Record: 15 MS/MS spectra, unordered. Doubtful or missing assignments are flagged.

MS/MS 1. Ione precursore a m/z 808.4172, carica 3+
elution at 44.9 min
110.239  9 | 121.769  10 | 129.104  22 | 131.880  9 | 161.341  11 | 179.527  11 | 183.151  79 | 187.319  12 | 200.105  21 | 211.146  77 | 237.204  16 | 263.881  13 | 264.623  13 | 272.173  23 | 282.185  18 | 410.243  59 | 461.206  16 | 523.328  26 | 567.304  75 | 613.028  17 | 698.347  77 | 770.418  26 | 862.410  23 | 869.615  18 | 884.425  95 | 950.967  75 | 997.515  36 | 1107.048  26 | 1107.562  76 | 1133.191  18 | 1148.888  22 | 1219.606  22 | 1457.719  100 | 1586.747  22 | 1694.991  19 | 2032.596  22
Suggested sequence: PLAQIAEDKPYAELWMGTHPR
How sure: confident
Lower-ranked matches: none
Cleavages seen: 10 of 20; Order taken from the database: P1-L2, A6-K9, P10-E13, G17-H19, P20-R21
Peak labels: 183.151 a2 | 200.105 int. AQ | 211.146 b2 | 272.173 y2 | 282.185 b3 | 410.243 b4 | 461.206 int. PYAE | 523.328 b5 | 567.304 y5 | 698.347 y6 | 770.418 b14++ | 884.425 y7 | 950.967 y16++ | 997.515 y8 | 1107.048 y19++ | 1457.719 y12

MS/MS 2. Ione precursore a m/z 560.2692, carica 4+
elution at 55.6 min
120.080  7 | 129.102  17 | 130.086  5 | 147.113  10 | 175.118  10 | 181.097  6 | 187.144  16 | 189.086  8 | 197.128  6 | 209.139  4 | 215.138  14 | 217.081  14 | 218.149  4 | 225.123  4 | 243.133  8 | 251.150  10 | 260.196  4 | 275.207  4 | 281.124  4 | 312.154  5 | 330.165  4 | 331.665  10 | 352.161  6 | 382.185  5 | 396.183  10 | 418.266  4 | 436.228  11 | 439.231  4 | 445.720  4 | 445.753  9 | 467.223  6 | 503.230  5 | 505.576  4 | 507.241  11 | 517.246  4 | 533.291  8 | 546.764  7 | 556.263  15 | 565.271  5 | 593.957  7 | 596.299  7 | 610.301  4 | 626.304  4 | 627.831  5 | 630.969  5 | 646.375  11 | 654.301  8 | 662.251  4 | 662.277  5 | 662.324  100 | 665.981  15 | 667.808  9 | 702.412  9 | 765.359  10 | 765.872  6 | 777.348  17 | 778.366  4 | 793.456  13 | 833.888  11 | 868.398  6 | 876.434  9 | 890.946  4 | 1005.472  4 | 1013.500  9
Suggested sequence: Q(deam)LSELHC(cam)DKLHVDPENFR
How sure: confident
Lower-ranked matches: none
Cleavages seen: 12 of 17; Order taken from the database: Q1-L2, C7-D8, K9-L10, H11-V12, N16-F17
Peak labels: 120.080 immonium F | 175.118 y1 | 189.086 int. SE-CO | 215.138 a2 | 217.081 int. SE | 225.123 b2-H2O | 243.133 b2 | 251.150 int. LH | 312.154 b3-H2O | 330.165 b3 | 331.665 y5++ | 352.161 int. HVD | 436.228 y3 | 467.223 int. SELH | 507.241 y8++ | 517.246 int. C(cam)DKL | 556.263 y13+++ | 565.271 y4 | 593.957 y14+++ | 627.831 y10++ | 662.324 y5 | 665.981 y16+++ | 765.359 y12++ | 777.348 y6 | 833.888 y13++

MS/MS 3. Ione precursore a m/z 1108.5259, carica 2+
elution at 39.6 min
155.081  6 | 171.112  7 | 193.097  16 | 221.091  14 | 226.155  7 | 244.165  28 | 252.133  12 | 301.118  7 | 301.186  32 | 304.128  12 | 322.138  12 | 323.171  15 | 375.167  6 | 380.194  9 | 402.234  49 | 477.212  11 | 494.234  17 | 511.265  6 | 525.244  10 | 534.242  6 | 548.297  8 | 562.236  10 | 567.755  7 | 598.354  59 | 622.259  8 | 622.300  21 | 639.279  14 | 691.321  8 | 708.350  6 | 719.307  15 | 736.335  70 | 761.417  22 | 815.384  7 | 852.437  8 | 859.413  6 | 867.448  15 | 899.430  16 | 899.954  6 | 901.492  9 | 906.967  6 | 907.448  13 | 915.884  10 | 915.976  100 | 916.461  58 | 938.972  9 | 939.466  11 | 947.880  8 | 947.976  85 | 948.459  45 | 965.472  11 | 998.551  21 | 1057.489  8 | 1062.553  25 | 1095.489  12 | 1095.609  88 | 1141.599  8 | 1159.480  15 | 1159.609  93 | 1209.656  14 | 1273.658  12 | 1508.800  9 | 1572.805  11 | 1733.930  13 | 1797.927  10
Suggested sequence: GYTPPGAGNQNPPGM(ox)YPVTGPK
How sure: confident
Lower-ranked matches: none
Cleavages seen: 9 of 21; Order taken from the database: G1-Y2, P5-P13, G14-M15, P17-V18, P21-K22
Peak labels: 193.097 a2 | 221.091 b2 | 226.155 y2-H2O | 244.165 y2 | 252.133 int. PPG | 301.186 y3 | 304.128 b3-H2O | 322.138 b3 | 323.171 int. PPGA | 380.194 int. PPGAG | 402.234 y4 | 494.234 int. PPGAGN | 525.244 int. PGAGNQ | 598.354 y6 | 761.417 y7 | 899.430 y18++ | 965.472 y9

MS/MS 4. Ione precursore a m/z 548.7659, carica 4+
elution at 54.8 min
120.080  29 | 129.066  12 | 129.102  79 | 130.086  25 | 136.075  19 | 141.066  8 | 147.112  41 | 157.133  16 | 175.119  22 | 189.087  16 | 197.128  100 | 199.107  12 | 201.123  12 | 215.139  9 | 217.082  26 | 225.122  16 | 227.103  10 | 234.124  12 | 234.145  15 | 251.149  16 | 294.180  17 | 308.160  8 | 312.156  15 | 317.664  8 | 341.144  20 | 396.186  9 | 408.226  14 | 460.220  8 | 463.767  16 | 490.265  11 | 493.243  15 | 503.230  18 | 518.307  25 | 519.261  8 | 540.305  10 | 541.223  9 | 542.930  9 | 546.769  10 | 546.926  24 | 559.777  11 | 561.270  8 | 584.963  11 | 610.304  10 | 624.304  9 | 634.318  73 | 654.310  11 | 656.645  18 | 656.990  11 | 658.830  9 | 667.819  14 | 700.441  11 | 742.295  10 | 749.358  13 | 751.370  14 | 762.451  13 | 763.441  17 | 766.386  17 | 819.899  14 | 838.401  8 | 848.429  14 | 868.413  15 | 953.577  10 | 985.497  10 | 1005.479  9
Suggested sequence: (pyro)-QLSELHC(cam)DKLHVDPENFK
How sure: confident
Lower-ranked matches: none
Cleavages seen: 11 of 17; Order taken from the database: Q1-L2, E4-L5, C7-L10, P14-E15
Peak labels: 120.080 immonium F | 129.102 y1-H2O | 130.086 y1-NH3 | 147.112 y1 | 189.087 int. SE-CO | 197.128 a2 | 199.107 int. PE-CO | 201.123 int. LS | 217.082 int. SE | 225.122 b2 | 227.103 int. PE | 251.149 int. LH | 294.180 y2 | 312.156 b3 | 317.664 y5++ | 341.144 int. PEN | 408.226 y3 | 493.243 y8++ | 519.261 y4-H2O | 541.223 int. HC(cam)DK | 546.926 y13+++ | 634.318 y5 | 656.645 y16+++ | 749.358 y6 | 751.370 y12++ | 819.899 y13++ | 848.429 y7

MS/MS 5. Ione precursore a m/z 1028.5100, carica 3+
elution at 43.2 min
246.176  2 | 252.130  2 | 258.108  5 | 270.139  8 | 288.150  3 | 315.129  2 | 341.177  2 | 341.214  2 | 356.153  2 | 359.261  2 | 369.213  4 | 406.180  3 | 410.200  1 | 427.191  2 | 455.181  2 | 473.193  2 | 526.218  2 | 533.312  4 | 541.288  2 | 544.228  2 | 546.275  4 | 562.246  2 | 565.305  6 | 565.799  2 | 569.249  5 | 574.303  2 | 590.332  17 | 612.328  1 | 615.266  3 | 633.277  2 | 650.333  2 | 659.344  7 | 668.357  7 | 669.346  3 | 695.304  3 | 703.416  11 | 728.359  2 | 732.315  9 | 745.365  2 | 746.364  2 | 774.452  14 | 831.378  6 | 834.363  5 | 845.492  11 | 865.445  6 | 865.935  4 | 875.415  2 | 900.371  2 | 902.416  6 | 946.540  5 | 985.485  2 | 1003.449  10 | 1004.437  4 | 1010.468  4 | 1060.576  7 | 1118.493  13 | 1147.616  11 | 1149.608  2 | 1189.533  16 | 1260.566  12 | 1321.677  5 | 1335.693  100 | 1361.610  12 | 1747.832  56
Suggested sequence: SVDTSKNQFSLKLSSVTAADTAVYYC(cam)AR at M+1
How sure: fairly confident
Lower-ranked matches: none
Cleavages seen: 11 of 27; Order taken from the database: S1-K12, L13-V16, C26-R28
Peak labels: 258.108 int. AAD | 406.180 y3 | 569.249 y4 | 659.344 b12-H2O++ | 668.357 b12++ | 732.315 y5 | 831.378 y6 | 902.416 y7 | 1003.449 y8 | 1118.493 y9 | 1189.533 y10 | 1260.566 y11 | 1335.693 b12 | 1361.610 y12 | 1747.832 y16

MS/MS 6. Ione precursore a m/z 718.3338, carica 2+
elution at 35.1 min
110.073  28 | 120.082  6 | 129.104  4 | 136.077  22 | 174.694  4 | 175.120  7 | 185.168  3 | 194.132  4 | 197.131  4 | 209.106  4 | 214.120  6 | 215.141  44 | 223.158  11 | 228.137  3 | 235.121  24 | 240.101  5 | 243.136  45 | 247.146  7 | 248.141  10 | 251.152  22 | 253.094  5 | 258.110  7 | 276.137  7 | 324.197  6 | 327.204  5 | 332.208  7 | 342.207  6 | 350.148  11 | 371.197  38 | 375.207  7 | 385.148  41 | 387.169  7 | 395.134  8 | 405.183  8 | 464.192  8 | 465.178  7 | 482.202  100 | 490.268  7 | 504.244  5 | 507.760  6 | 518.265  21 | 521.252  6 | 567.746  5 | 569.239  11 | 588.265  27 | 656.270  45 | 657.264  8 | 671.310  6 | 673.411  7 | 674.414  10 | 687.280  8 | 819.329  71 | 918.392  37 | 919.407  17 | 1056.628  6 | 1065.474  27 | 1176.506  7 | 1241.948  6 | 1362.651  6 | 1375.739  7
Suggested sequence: IEQFVYSSPHDN
How sure: confident
Lower-ranked matches: none
Cleavages seen: 8 of 11; Order taken from the database: I1-E2, H10-N12
Peak labels: 110.073 immonium H | 120.082 immonium F | 136.077 immonium Y | 215.141 a2 | 235.121 int. PH | 240.101 int. EQ-H2O | 243.136 b2 | 247.146 int. FV | 248.141 int. QF-CO | 253.094 int. HD | 258.110 int. EQ | 276.137 int. QF | 350.148 int. PHD | 371.197 b3 | 375.207 int. QFV | 385.148 y3 | 387.169 int. EQF-H2O | 405.183 int. EQF | 464.192 y4-H2O | 465.178 y4-NH3 | 482.202 y4 | 490.268 a4 | 518.265 b4 | 569.239 y5 | 588.265 y10-H2O++ | 656.270 y6 | 819.329 y7 | 918.392 y8 | 1065.474 y9 | 1176.506 y10-NH3

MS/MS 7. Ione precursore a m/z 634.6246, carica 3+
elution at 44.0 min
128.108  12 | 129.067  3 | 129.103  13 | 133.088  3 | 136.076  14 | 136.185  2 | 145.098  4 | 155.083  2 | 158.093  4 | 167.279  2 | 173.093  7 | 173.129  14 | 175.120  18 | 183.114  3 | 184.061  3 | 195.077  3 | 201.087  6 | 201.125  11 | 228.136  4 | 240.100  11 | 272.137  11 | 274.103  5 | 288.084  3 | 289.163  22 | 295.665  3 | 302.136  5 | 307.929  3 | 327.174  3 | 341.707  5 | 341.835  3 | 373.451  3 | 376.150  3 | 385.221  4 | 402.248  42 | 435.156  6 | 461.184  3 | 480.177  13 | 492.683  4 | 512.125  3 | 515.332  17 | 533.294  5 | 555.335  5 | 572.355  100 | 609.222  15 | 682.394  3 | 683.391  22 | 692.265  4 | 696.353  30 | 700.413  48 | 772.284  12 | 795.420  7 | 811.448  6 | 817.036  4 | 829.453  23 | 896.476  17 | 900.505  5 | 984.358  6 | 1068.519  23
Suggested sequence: (ac)-KYC(cam)DYETAEQGLLNR
How sure: fairly confident
Lower-ranked matches: none
Cleavages seen: 8 of 14; Order taken from the database: K1-T7
Peak labels: 136.076 immonium Y | 145.098 int. TA-CO | 155.083 int. TA-H2O | 158.093 y1-NH3 | 173.093 int. TA | 175.120 y1 | 201.087 int. AE | 228.136 int. LN | 272.137 y2-NH3 | 289.163 y2 | 302.136 int. ETA | 385.221 y3-NH3 | 402.248 y3 | 515.332 y4 | 555.335 y5-NH3 | 572.355 y5 | 683.391 y6-NH3 | 700.413 y6 | 811.448 y7-H2O | 829.453 y7 | 900.505 y8

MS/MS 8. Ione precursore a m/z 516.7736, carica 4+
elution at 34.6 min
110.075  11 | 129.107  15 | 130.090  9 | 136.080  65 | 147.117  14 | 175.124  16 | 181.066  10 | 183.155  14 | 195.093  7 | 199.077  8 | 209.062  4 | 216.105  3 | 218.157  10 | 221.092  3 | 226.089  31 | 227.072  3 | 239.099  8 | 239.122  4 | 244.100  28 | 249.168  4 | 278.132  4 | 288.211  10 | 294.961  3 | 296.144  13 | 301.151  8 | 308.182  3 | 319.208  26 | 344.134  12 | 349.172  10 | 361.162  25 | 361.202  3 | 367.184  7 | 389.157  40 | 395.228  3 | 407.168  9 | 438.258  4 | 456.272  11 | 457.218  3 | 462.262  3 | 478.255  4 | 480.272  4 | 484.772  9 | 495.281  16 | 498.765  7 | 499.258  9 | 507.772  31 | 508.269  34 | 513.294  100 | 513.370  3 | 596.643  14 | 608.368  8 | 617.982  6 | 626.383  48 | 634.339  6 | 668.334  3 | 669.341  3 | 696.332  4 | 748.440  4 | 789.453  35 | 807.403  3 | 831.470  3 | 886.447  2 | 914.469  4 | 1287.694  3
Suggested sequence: VLMKMKETAENYLGHTAK
How sure: tentative
Lower-ranked matches: none
Peak labels: 507.772 b9-H2O++ | 508.269 b9-NH3++ | 617.982 y16+++ | 886.447 y8-NH3

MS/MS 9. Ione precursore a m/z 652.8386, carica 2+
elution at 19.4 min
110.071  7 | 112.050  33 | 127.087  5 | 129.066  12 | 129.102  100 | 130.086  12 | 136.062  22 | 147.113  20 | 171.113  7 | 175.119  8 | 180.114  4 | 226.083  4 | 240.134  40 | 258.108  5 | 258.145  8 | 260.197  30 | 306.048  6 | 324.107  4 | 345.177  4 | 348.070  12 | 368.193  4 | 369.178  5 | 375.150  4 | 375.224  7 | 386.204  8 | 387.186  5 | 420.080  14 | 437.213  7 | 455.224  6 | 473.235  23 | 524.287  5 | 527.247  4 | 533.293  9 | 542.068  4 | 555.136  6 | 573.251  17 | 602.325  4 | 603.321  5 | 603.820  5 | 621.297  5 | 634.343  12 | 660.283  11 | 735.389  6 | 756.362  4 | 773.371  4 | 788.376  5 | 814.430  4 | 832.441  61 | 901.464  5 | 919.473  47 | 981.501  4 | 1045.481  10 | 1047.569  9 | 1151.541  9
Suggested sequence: GAEKSPTTSADLK
How sure: confident
Lower-ranked matches: none
Cleavages seen: 10 of 12; Order taken from the database: G1-A2, S9-A10
Peak labels: 129.066 b2 | 129.102 y1-H2O | 130.086 y1-NH3 | 147.113 y1 | 240.134 int. EK-H2O | 258.108 b3 | 258.145 int. EK | 260.197 y2 | 345.177 int. EKS | 369.178 b4-NH3 | 375.150 int. TSAD | 375.224 y3 | 386.204 b4 | 387.186 int. SPTT | 455.224 b5-H2O | 473.235 b5 | 524.287 y10++ | 533.293 y5 | 573.251 int. PTTSAD | 634.343 y6 | 735.389 y7 | 814.430 y8-H2O | 832.441 y8 | 901.464 y9-H2O | 919.473 y9 | 1045.481 b11 | 1047.569 y10

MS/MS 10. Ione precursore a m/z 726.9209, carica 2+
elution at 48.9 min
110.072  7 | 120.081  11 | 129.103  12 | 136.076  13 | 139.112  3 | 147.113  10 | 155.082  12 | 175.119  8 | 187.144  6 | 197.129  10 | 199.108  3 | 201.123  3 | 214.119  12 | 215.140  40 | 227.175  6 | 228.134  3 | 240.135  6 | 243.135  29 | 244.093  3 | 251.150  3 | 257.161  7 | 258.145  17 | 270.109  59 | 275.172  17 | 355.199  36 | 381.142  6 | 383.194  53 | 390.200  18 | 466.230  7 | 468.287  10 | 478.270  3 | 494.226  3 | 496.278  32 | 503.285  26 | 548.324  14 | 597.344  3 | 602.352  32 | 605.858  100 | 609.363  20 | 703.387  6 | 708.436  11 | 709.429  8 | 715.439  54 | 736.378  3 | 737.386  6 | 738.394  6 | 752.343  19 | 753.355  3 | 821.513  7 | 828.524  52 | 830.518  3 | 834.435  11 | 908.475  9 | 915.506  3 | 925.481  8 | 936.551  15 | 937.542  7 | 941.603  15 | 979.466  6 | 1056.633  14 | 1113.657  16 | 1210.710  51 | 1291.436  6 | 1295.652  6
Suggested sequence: LEPGDIIIVLDQK
How sure: confident
Lower-ranked matches: none
Cleavages seen: 11 of 12; Order taken from the database: L1-E2
Peak labels: 129.103 y1-H2O | 147.113 y1 | 155.082 int. PG | 215.140 a2 | 227.175 int. II | 243.135 b2 | 244.093 int. DQ | 257.161 y2-H2O | 258.145 y2-NH3 | 270.109 int. PGD | 275.172 y2 | 383.194 int. PGDI | 390.200 y3 | 494.226 b5-H2O | 496.278 int. PGDII | 503.285 y4 | 548.324 y10-H2O++ | 597.344 y11-NH3++ | 602.352 y5 | 605.858 y11++ | 609.363 int. PGDIII | 715.439 y6 | 828.524 y7 | 941.603 y8 | 1056.633 y9 | 1113.657 y10 | 1210.710 y11

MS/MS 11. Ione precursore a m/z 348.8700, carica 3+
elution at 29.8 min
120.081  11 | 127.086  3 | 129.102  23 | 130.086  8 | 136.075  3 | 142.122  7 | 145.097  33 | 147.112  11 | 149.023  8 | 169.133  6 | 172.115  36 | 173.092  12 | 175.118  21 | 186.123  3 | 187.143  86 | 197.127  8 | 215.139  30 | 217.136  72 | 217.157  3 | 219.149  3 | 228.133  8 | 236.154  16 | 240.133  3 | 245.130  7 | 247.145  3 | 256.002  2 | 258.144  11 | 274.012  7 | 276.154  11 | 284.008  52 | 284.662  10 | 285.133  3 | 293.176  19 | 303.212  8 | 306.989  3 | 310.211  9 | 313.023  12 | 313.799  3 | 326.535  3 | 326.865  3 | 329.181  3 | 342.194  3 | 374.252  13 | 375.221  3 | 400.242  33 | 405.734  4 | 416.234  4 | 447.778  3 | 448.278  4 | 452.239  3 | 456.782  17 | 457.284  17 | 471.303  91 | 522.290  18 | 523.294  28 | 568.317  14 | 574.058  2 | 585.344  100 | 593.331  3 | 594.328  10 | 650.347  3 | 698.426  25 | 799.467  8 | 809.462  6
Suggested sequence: MLTINPAKR at M+1
How sure: fairly confident
Lower-ranked matches: none
Cleavages seen: 8 of 8; Order taken from the database: none
Peak labels: 175.118 y1 | 187.143 int. LT-CO | 197.127 int. LT-H2O | 215.139 int. LT | 217.136 a2 | 228.133 int. IN | 236.154 y4++ | 245.130 b2 | 284.662 y5-NH3++ | 293.176 y5++ | 303.212 y2 | 329.181 int. TIN | 374.252 y3 | 400.242 y7++ | 447.778 y8-H2O++ | 448.278 y8-H2O++ isotope | 456.782 y8++ | 457.284 y8++ isotope | 471.303 y4 | 568.317 y5-NH3 | 585.344 y5 | 698.426 y6 | 799.467 y7

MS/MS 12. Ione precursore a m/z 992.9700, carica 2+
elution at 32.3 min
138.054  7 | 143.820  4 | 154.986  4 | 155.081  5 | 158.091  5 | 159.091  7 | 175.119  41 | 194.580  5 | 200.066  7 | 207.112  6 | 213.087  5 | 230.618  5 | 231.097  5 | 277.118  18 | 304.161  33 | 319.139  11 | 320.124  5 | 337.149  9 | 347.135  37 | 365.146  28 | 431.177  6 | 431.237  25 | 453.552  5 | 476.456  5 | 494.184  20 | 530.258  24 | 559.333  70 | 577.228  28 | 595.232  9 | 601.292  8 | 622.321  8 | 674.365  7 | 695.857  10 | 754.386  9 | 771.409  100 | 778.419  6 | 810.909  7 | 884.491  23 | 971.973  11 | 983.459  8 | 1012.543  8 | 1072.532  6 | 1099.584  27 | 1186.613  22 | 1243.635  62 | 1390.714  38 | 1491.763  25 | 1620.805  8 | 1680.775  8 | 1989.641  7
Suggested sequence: (carb)-SSFETFGSSQLPDKGAQR
How sure: confident
Lower-ranked matches: none
Cleavages seen: 13 of 17; Order taken from the database: S1-F3, G15-Q17
Peak labels: 158.091 y1-NH3 | 175.119 y1 | 200.066 b2-H2O | 213.087 int. PD | 231.097 int. ET | 277.118 int. FE | 337.149 a3 | 347.135 b3-H2O | 365.146 b3 | 431.237 y4 | 494.184 b4 | 559.333 y5 | 577.228 b5-H2O | 595.232 b5 | 622.321 y12++ | 674.365 y6 | 695.857 y13++ | 754.386 y7-NH3 | 771.409 y7 | 810.909 y15++ | 884.491 y8 | 1012.543 y9 | 1099.584 y10 | 1186.613 y11 | 1243.635 y12 | 1390.714 y13 | 1491.763 y14 | 1620.805 y15

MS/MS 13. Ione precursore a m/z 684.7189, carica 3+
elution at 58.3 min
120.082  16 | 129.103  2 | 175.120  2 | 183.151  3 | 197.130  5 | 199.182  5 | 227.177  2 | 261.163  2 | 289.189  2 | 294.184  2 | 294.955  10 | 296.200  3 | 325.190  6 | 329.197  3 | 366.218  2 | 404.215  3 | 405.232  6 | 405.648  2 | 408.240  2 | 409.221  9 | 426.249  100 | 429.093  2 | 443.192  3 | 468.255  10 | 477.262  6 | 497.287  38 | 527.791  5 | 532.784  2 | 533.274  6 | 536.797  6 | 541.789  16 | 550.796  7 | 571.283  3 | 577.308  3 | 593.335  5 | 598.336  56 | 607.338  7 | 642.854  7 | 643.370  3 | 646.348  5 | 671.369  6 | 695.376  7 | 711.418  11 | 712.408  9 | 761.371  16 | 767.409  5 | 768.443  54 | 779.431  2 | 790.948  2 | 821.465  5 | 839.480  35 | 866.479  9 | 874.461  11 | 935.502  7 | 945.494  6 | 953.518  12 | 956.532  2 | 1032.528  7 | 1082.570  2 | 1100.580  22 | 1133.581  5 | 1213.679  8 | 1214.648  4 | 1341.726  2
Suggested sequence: SGPNSKPVVSFIAGLTAPPGR
How sure: confident
Lower-ranked matches: none
Cleavages seen: 14 of 20; Order taken from the database: S1-S5, P7-V8, P19-G20
Peak labels: 120.082 immonium F | 175.120 y1 | 197.130 int. PV | 261.163 int. FI | 296.200 int. PVV | 329.197 y3 | 408.240 y4-H2O | 409.221 y4-NH3 | 426.249 y4 | 443.192 b5 | 468.255 b10-H2O++ | 477.262 b10++ | 497.287 y5 | 541.789 b11-H2O++ | 550.796 b11++ | 571.283 b6 | 598.336 y6 | 607.338 b12++ | 642.854 b13++ | 643.370 y13++ | 671.369 b14++ | 711.418 y7 | 767.409 b8 | 768.443 y8 | 821.465 y9-H2O | 839.480 y9 | 866.479 b9 | 935.502 b10-H2O | 953.518 b10 | 1082.570 b11-H2O | 1100.580 b11 | 1213.679 b12 | 1341.726 b14

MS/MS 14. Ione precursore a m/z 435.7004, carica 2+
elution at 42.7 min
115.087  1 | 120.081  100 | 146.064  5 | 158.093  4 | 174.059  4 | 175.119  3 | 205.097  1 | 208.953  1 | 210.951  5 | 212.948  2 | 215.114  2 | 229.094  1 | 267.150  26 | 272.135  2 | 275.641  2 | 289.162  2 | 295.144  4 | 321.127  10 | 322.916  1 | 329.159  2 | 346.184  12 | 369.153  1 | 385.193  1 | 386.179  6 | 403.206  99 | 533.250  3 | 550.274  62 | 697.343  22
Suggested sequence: (ac)-MFFGGGGR
How sure: confident
Lower-ranked matches: none
Cleavages seen: 6 of 7; Order taken from the database: none
Peak labels: 120.081 immonium F | 146.064 a1 | 158.093 y1-NH3 | 174.059 b1 | 175.119 y1 | 205.097 int. FG | 215.114 y2-NH3 | 229.094 int. GGGG | 267.150 int. FF-CO | 272.135 y3-NH3 | 275.641 y6++ | 289.162 y3 | 295.144 int. FF | 321.127 b2 | 329.159 y4-NH3 | 346.184 y4 | 386.179 y5-NH3 | 403.206 y5 | 533.250 y6-NH3 | 550.274 y6 | 697.343 y7

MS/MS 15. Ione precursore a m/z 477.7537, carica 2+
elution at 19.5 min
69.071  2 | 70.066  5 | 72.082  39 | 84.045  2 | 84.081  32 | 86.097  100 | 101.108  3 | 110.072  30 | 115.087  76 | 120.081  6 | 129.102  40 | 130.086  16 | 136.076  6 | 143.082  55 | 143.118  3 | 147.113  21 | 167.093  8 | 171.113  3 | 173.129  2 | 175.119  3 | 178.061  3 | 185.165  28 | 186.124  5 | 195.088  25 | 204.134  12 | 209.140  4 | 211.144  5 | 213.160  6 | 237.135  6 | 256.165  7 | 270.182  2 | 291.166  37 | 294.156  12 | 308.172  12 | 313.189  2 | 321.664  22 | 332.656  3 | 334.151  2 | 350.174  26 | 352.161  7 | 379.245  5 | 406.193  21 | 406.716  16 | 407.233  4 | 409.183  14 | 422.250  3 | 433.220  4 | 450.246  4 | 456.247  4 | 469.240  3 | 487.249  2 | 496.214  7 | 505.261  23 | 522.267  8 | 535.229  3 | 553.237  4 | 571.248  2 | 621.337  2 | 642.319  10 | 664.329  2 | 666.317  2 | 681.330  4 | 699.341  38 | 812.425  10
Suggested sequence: (carb)-VIGHVDSGK
How sure: confident
Lower-ranked matches: none
Cleavages seen: 8 of 8; Order taken from the database: none
Peak labels: 72.082 immonium V | 84.081 immonium K-NH3 | 86.097 immonium L/I | 101.108 immonium K | 110.072 immonium H | 115.087 a1 | 129.102 y1-H2O | 130.086 y1-NH3 | 143.082 b1 | 143.118 int. IG-CO | 147.113 y1 | 171.113 int. IG | 186.124 y2-H2O | 195.088 y4-NH3++ | 204.134 y2 | 209.140 int. HV-CO | 237.135 int. HV | 256.165 b2 | 291.166 y3 | 294.156 int. GHV | 308.172 int. IGH | 313.189 b3 | 321.664 y6++ | 350.174 y7++ | 352.161 int. HVD | 406.193 y4 | 406.716 y8++ | 409.183 int. GHVD | 422.250 a4 | 450.246 b4 | 469.240 p-NH3++ | 487.249 y5-H2O | 505.261 y5 | 642.319 y6 | 681.330 y7-H2O | 699.341 y7 | 812.425 y8

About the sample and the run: Source organism: Homo sapiens. Fragmentation was carried out by HCD.